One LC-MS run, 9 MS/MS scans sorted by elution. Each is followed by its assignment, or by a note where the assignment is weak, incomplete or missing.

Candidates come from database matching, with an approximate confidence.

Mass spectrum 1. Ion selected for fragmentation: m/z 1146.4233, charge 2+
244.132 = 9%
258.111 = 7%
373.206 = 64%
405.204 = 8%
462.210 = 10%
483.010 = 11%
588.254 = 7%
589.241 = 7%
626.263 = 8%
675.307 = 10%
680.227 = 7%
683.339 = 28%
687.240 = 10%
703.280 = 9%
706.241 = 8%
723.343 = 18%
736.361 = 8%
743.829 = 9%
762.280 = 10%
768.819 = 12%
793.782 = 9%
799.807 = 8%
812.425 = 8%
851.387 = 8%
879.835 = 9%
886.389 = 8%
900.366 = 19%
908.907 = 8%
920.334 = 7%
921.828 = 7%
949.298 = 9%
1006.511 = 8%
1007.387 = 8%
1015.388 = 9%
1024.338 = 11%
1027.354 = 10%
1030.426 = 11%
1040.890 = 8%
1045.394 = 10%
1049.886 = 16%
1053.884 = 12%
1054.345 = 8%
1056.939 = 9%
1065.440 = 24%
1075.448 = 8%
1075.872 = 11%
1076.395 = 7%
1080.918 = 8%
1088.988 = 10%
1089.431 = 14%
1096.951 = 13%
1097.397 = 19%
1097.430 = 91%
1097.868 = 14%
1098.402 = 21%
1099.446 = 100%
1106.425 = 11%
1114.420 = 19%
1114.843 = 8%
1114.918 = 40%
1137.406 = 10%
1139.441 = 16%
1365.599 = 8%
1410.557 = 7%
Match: M(+15.99)DDDSYSHHS(+79.97)GLEYADPEK
Certainty: 35%
Lower-ranked matches: M(+15.99)DDDSYS(+79.97)HHSGLEYADPEK - 35%; M(+15.99)DDDS(+79.97)YSHHSGLEYADPEK - 10%
Fragment assignments (best match): 373.21: y3, 851.39: y7, 900.37: y15²⁺, 908.91: y16-H3PO4²⁺, 949.30: b8-H2O, 1015.39: y17²⁺, 1097.43: precursor-H3PO4²⁺, 1114.42: precursor-CH4SO²⁺, 1114.92: precursor-CH4SO²⁺ M+1, 1137.41: precursor-H2O²⁺

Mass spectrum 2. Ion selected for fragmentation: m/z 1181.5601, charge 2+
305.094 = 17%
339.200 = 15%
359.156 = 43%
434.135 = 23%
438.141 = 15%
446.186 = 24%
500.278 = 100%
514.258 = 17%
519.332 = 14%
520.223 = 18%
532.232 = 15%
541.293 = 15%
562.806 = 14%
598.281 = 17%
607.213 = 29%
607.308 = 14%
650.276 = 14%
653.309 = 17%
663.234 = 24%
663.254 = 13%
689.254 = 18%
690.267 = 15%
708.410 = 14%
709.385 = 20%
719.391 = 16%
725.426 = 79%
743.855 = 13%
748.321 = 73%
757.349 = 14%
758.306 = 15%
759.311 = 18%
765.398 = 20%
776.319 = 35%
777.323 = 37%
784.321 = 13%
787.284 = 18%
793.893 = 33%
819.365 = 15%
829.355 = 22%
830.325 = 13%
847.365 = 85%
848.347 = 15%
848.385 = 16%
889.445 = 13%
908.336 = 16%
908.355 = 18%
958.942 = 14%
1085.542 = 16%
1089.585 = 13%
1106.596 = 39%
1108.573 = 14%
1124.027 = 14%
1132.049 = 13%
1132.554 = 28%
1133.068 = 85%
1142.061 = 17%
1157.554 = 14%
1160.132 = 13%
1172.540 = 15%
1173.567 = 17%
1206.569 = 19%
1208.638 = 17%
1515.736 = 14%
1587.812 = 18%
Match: TQESC(+57.02)GIAPLTPSQS(+79.97)PKPEVR
Certainty: 75%
Lower-ranked matches: TQESC(+57.02)GIAPLTPS(+79.97)QSPKPEVR - 10%
Fragment assignments (best match): 339.20: internal GIAP, 359.16: b3, 446.19: b4, 500.28: y4, 653.31: y11²⁺, 663.23: b6, 709.39: y13-H3PO4²⁺, 725.43: y6, 748.32: a7, 758.31: b7-H2O, 776.32: b7, 793.89: y14²⁺, 819.37: a8, 829.36: b8-H2O, 830.33: b8-NH3, 847.37: b8, 1106.60: y10-H3PO4, 1132.55: precursor-H3PO4²⁺, 1172.54: precursor-H2O²⁺, 1515.74: y13

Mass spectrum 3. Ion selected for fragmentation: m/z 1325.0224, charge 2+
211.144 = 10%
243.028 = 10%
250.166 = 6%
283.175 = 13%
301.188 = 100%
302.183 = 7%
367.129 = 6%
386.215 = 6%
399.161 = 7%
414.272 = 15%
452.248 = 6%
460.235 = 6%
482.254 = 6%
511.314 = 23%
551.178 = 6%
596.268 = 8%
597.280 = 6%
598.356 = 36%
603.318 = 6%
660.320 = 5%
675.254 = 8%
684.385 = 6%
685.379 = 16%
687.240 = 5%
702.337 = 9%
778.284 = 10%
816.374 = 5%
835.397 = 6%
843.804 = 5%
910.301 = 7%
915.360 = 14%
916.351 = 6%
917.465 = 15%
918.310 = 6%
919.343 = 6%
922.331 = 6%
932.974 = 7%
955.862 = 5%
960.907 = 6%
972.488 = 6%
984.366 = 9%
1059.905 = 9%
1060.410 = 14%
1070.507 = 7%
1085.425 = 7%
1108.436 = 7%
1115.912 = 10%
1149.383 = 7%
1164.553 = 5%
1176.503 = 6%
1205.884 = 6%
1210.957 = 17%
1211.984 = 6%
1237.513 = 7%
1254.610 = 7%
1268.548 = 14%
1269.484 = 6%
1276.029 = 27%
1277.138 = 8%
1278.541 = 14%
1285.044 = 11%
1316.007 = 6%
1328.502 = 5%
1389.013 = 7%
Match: LDSSEMDHS(+79.97)ENEDYTMSSPLPGK
Certainty: 75%
Lower-ranked matches: LDSSEMDHSENEDY(+79.97)TMSSPLPGK - 10%
Fragment assignments (best match): 283.18: y3-H2O, 301.19: y3, 414.27: y4, 598.36: y6, 685.38: y7, 778.28: b7, 915.36: b8, 917.47: y9, 984.37: b9-H3PO4, 1210.96: y21²⁺, 1276.03: precursor-H3PO4²⁺, 1316.01: precursor-H2O²⁺

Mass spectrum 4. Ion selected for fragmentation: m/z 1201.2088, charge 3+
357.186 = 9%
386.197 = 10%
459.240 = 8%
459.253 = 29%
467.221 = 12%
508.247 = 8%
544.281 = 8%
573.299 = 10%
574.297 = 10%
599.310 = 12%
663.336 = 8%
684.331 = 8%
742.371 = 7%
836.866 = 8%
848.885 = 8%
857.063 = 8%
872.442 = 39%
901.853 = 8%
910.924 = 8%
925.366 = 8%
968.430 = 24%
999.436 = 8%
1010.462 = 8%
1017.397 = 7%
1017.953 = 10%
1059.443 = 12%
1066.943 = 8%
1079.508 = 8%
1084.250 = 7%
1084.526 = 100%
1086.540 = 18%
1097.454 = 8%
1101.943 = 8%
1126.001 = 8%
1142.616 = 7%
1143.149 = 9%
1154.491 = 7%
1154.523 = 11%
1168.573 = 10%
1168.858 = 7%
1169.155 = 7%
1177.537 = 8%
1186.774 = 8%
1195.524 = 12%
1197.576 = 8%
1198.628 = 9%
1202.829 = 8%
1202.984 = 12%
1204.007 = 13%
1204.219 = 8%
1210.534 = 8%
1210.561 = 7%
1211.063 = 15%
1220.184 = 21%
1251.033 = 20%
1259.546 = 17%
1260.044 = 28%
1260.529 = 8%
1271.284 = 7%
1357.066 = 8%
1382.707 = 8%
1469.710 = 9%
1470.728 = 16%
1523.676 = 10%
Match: YTLENKEEGS(+79.97)LSDTEADAVSGQLPDPTTNPSAGK
Certainty: 35%
Lower-ranked matches: YTLENKEEGSLS(+79.97)DTEADAVSGQLPDPTTNPSAGK - 30%; YT(+79.97)LENKEEGSLSDTEADAVSGQLPDPTTNPSAGK - 10%; YTLENKEEGSLSDT(+79.97)EADAVSGQLPDPTTNPSAGK - 10%
Fragment assignments (best match): 459.25: y5, 573.30: y6, 599.31: y12²⁺, 663.34: y13²⁺, 872.44: y9, 968.43: b18-H3PO4²⁺, 1017.40: b18²⁺, 1017.95: b19-H3PO4²⁺, 1066.94: b19²⁺, 1084.53: y11, 1101.94: b20-NH3²⁺, 1177.54: y24-NH3²⁺, 1195.52: precursor-NH3³⁺, 1202.98: b22²⁺, 1210.56: b23-H3PO4²⁺, 1211.06: b23-H3PO4²⁺ M+1, 1251.03: b23-NH3²⁺, 1259.55: b23²⁺, 1260.04: b23²⁺ M+1, 1357.07: b25-NH3²⁺, 1382.71: y14, 1469.71: y15

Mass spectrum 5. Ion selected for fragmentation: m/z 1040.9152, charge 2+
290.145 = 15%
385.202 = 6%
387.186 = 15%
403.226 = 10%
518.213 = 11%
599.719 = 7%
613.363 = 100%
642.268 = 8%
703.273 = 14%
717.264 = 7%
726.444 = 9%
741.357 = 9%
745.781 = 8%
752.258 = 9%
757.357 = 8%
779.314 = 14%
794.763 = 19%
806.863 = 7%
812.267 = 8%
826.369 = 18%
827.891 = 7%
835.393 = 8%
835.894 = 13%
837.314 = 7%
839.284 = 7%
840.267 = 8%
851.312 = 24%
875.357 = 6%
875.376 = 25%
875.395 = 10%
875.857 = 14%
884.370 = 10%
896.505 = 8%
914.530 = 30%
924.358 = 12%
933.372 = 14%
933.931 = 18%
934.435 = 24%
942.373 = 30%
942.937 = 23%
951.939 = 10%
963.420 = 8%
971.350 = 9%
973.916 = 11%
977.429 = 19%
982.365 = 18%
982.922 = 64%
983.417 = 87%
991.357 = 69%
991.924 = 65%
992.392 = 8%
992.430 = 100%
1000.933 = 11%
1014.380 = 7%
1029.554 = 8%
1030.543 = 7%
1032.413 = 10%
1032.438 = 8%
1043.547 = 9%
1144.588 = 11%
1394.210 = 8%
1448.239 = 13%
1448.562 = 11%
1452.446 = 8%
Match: SQSS(+79.97)HS(+79.97)YDDSTLPLIDR
Certainty: 45%
Lower-ranked matches: SQS(+79.97)SHS(+79.97)YDDSTLPLIDR - 20%; SQSSHS(+79.97)Y(+79.97)DDSTLPLIDR - 10%; S(+79.97)QSSHS(+79.97)YDDSTLPLIDR - 5%
Fragment assignments (best match): 290.15: y2, 403.23: y3, 613.36: y5, 726.44: y6, 757.36: y13-H3PO4²⁺, 839.28: b7-H3PO4, 884.37: y15-H3PO4²⁺, 896.51: y8-H2O, 914.53: y8, 924.36: y15-H2O²⁺, 933.37: y15²⁺, 991.92: precursor-H3PO4²⁺, 992.43: precursor-H3PO4²⁺ M+1, 1029.55: y9, 1032.41: precursor-NH3²⁺, 1144.59: y10

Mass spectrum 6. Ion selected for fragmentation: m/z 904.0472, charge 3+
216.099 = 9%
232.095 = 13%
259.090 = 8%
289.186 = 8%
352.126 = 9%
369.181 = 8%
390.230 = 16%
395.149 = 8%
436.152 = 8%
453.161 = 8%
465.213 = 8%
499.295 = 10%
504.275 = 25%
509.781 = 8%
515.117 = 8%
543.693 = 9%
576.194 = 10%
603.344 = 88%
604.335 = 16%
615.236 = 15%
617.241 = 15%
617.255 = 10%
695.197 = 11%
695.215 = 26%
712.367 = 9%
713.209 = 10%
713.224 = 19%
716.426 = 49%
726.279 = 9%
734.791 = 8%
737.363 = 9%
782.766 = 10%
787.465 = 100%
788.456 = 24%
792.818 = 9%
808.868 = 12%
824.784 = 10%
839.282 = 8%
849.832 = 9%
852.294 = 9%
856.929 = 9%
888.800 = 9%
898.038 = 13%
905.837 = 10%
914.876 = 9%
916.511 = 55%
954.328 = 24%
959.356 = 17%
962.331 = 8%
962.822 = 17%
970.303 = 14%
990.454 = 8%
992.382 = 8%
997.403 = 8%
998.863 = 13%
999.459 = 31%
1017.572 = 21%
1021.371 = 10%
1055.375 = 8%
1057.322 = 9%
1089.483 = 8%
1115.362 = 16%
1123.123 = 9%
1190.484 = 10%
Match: MSES(+79.97)PTPC(+57.02)SGSSFEETEALVNTAAK
Certainty: 75%
Lower-ranked matches: MS(+79.97)ESPTPC(+57.02)SGSSFEETEALVNTAAK - 20%
Fragment assignments (best match): 216.10: internal NT, 259.09: internal EE, 289.19: y3, 390.23: y4, 504.28: y5, 515.12: b4, 603.34: y6, 615.24: b6-H3PO4, 695.22: b6-H2O, 713.22: b6, 716.43: y7, 787.47: y8, 898.04: precursor-H2O³⁺, 916.51: y9, 959.36: b9-H3PO4, 970.30: b8, 990.45: y19-H2O²⁺, 999.46: y19²⁺, 1017.57: y10, 1057.32: b9

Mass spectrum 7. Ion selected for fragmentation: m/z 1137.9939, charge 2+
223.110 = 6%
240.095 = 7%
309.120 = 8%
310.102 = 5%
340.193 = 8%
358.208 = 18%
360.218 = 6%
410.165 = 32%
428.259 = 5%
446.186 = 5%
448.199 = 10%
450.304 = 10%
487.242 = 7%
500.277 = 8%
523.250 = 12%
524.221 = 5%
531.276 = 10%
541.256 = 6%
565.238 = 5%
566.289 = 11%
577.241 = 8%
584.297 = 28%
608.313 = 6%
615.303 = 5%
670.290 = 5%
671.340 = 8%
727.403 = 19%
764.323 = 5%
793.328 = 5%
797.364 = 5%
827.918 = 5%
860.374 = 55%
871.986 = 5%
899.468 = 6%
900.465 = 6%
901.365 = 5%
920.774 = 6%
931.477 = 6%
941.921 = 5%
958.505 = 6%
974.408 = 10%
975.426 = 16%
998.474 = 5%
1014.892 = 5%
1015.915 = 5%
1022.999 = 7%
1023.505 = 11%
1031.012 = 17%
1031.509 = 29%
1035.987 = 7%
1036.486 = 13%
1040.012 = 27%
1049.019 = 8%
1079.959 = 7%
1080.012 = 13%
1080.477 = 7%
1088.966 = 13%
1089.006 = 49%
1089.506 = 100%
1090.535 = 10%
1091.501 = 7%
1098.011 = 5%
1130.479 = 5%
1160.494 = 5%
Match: NS(+79.97)LESISSIDRELS(+79.97)PEGPGK
Certainty: 10%
Lower-ranked matches: NS(+79.97)LESISS(+79.97)IDRELSPEGPGK - 10%; NS(+79.97)LESIS(+79.97)SIDRELSPEGPGK - 10%; NS(+79.97)LES(+79.97)ISSIDRELSPEGPGK - 5%
Fragment assignments (best match): 358.21: y4, 487.24: y5, 566.29: y6-H2O, 584.30: y6, 793.33: b7-H2O, 797.36: b14-H3PO4²⁺, 975.43: y9-H2O, 1089.01: precursor-H3PO4²⁺, 1089.51: precursor-H3PO4²⁺ M+1

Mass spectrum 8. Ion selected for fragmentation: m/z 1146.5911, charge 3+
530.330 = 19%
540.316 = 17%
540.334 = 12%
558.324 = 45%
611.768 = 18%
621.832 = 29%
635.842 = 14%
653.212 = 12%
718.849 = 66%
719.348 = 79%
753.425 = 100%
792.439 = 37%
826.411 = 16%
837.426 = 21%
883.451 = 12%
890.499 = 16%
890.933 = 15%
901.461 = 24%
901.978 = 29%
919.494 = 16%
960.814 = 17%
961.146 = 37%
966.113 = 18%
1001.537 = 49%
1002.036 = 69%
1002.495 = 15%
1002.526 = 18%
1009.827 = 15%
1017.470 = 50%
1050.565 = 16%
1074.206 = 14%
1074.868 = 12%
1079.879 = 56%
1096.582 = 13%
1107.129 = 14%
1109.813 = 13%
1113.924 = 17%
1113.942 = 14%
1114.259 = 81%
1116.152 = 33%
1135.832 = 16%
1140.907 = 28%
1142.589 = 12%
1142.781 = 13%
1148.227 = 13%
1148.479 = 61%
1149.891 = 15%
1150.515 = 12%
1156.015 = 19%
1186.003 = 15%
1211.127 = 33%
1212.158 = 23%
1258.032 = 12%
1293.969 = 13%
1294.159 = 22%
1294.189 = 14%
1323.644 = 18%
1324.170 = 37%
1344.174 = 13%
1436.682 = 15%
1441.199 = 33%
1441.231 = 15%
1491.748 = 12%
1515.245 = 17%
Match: TVPLFPHPPVPSLSTSESKPPPQPS(+79.97)PPTSPVR
Certainty: 55%
Fragment assignments: 530.33: a5, 540.32: b5-H2O, 558.32: b5, 718.85: y13²⁺, 719.35: y13²⁺ M+1, 753.43: y7, 792.44: b7, 826.41: y15²⁺, 890.93: y16²⁺, 919.49: y9-H3PO4, 1001.54: b19²⁺, 1002.04: b19²⁺ M+1, 1017.47: y9, 1079.88: y30³⁺, 1113.92: precursor-H3PO4³⁺, 1140.91: precursor-NH3³⁺, 1211.13: b23²⁺, 1294.19: b25-H3PO4²⁺, 1323.64: y25²⁺, 1436.68: y13

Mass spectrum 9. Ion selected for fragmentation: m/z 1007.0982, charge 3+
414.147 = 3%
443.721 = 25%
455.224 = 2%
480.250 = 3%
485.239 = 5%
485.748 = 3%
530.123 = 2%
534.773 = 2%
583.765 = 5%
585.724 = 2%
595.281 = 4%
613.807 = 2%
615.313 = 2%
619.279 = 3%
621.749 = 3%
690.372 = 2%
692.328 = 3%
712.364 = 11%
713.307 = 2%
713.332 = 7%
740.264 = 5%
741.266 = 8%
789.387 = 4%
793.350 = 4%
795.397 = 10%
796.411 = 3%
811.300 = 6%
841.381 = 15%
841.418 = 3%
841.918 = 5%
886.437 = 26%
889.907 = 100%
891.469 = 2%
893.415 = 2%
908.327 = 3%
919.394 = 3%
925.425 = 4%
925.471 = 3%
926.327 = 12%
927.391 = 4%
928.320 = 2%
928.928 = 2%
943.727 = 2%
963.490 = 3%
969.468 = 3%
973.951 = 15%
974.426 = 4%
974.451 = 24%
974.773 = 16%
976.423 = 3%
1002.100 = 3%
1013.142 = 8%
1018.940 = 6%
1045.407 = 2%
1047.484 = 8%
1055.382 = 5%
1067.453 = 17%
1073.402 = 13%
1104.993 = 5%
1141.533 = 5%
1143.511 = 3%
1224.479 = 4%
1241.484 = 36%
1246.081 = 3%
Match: NM(+15.99)TS(+79.97)PIADFPAPPPYSAVT(+79.97)PPPDAFSR
Certainty: 85%
Lower-ranked matches: NM(+15.99)T(+79.97)SPIADFPAPPPYSAVT(+79.97)PPPDAFSR - 10%
Fragment assignments (best match): 443.72: y8²⁺, 455.22: internal PPPY, 480.25: y4, 485.24: y9-H3PO4²⁺, 530.12: b4, 534.77: y10-H3PO4²⁺, 583.77: y10²⁺, 595.28: y5, 613.81: y12-H3PO4²⁺, 615.31: internal PPYSAV, 619.28: y11²⁺, 692.33: y6, 713.33: b7-H3PO4, 740.26: b6, 789.39: y7, 811.30: b7, 841.38: y15²⁺, 886.44: y8, 889.91: y16²⁺, 925.43: y17²⁺, 926.33: b8, 969.47: y9-H3PO4, 973.95: y18²⁺, 974.45: y18²⁺ M+1, 1045.41: a9, 1047.48: y19²⁺, 1055.38: b9-H2O, 1067.45: y9, 1073.40: b9, 1104.99: y20²⁺, 1143.51: b11-H3PO4, 1241.48: b11

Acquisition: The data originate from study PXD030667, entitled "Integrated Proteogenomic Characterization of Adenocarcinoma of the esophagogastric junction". organism=Homo sapiens. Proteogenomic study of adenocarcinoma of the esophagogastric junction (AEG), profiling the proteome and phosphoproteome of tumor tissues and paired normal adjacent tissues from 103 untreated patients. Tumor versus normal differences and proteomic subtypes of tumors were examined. Cleavage enzyme: trypsin. Instrument = autoflex.